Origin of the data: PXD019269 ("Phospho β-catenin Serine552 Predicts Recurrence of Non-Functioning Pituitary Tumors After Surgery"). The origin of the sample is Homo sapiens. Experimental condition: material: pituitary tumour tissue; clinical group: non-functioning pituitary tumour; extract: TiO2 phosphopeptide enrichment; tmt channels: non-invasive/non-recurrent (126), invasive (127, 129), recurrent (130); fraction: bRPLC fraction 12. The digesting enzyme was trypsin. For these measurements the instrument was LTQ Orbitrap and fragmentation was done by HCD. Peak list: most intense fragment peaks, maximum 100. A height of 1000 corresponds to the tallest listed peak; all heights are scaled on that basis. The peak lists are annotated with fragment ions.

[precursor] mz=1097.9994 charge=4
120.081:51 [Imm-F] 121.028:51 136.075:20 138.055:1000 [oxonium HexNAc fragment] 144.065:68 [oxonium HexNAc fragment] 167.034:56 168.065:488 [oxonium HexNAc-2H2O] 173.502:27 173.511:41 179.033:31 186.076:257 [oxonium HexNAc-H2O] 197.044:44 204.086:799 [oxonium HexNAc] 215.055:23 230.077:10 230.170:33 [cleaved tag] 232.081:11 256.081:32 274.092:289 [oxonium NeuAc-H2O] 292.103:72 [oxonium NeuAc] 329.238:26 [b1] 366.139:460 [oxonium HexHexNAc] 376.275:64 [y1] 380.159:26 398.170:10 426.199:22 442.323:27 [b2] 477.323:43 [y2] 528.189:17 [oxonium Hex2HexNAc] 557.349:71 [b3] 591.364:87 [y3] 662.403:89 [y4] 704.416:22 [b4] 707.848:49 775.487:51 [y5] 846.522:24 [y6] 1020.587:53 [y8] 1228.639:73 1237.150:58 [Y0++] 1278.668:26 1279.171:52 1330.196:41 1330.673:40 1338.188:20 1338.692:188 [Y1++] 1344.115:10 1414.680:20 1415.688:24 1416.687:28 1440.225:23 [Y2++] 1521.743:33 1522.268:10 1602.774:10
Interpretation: [+229.1629]-VIDFN[+1913.6770]C[+57.0215]TTSSVSSALANTK[+229.1629] with an M+2 precursor (high)
Modified residues: a TMT 6/10/11-plex tag on the N-terminus, an N-glycan of composition HexNAc4Hex5NeuAc1 on N5, carbamidomethylation on C6 and a TMT 6/10/11-plex tag on K19; Calculated mass: 4385.9706 Da; Intensity explained: 84%; Bond coverage: 11 of 18; Protein's organism: Homo sapiens; Residues whose order the peaks leave open: N5-V11